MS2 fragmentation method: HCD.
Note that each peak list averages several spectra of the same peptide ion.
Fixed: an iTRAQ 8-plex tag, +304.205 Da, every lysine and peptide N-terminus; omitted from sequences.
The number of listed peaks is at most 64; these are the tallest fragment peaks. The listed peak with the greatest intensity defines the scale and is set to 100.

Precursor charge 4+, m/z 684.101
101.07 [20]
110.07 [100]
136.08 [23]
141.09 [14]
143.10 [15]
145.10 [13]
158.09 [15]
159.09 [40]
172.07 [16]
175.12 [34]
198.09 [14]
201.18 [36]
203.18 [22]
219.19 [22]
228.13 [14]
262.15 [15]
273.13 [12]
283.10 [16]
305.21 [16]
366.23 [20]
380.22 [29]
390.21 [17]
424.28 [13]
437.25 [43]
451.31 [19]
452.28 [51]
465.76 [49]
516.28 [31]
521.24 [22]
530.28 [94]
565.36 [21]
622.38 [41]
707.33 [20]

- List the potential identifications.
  {"FLGHNGEINTIQGNLNWMQSR": "99%"}

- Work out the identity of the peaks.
  y1 +R at 175.12, y2 +S at 262.15, y3 +Q at 390.21, y4 +M at 521.24, y5 +W at 707.33, b1 +F at 452.28, b2 +L at 565.36, b3 +G at 622.38, b4²⁺ +H at 380.22, b5²⁺ +N at 437.25, b6²⁺ +G at 465.76, b7²⁺ +E at 530.28, y1-NH3 at 158.09, a1 at 424.28, int NG at 172.07, int IN at 228.13, Q immonium at 101.07, H immonium at 110.07, W immonium at 159.09, tag ion at 305.21